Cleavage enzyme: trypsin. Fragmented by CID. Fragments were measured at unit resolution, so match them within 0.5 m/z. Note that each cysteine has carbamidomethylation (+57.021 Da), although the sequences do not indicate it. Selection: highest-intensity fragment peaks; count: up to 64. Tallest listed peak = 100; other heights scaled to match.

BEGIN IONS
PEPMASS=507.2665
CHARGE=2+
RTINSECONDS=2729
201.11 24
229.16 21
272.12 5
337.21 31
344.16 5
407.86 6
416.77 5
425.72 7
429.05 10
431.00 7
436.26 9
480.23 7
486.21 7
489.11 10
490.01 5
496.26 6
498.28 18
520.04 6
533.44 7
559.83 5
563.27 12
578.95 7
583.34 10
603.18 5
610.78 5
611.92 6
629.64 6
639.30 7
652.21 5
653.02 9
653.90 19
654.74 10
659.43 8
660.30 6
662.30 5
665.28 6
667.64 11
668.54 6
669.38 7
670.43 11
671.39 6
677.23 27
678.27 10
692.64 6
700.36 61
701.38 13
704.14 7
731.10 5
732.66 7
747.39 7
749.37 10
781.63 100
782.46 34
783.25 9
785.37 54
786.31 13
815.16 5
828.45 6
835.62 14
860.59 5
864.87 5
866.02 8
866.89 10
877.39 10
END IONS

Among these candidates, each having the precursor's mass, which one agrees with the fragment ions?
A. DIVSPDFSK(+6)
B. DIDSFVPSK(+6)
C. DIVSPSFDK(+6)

B = DIDSFVPSK(+6). A count of matched b and y ions gives 3 for A, 9 for B and 3 for C.

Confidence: very strong
Peaks accounted for: 337.21 = y3+ | 436.26 = y4+ | 583.34 = y5+ | 670.43 = y6+ | 785.37 = y7+ | 229.16 = b2+ | 344.16 = b3+ | 677.23 = b6+ | 201.11 = a2+ | 498.28 = prec-H2O++ | 671.39 = y6+ iso1 | 678.27 = b6+ iso1 | 786.31 = y7+ iso1